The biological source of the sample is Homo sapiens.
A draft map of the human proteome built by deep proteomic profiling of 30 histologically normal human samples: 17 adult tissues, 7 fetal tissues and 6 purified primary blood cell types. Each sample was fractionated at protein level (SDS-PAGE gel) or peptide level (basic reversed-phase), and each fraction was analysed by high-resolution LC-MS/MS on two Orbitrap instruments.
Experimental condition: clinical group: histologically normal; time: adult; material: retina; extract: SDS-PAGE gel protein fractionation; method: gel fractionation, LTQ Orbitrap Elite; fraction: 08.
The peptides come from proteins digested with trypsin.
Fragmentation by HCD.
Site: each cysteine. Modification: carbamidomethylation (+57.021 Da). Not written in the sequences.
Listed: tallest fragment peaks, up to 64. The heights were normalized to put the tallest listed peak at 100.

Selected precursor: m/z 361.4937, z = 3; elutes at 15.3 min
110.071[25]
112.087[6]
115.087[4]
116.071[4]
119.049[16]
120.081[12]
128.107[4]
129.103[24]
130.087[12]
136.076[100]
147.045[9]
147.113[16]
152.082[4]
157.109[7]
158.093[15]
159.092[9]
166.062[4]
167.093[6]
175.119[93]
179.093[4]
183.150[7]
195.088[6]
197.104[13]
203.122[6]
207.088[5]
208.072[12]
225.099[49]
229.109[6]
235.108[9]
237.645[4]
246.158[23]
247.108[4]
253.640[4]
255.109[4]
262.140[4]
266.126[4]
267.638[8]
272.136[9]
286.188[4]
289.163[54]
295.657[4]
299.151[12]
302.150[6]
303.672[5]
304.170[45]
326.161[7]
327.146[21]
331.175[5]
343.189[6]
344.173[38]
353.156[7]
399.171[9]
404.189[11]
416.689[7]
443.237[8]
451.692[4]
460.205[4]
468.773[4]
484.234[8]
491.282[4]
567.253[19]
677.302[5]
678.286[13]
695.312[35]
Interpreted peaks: 175.119 -> y1 +R | 289.163 -> y2 +N | 404.189 -> y3 +D | 567.253 -> y4 +Y | 695.312 -> y5 +Q | 416.689 -> y6²⁺ +H | 460.205 -> y7²⁺ +S | 157.109 -> y1-H2O | 158.093 -> y1-NH3 | 272.136 -> y2-NH3 | 677.302 -> y5-H2O | 678.286 -> y5-NH3 | 451.692 -> y7-NH3²⁺ | 197.104 -> internal SH-CO | 207.088 -> internal SH-H2O | 225.099 -> internal SH | 266.126 -> internal HQ | 353.156 -> internal SHQ | 110.071 -> imm(H) | 112.087 -> imm(R-NH3) | 136.076 -> imm(Y)
Top hit: YSHQYDNR
Est. probability: 99%
Calculated mass: 1081.4577 Da; Mass error: +1.4 ppm; Intensity explained: 54%; Backbone bonds with an ion: 7 of 7; From protein: Zinc finger FYVE domain-containing protein 1 (ZFYVE1, Q9HBF4); Protein positions: 461-468; Order taken from the database: none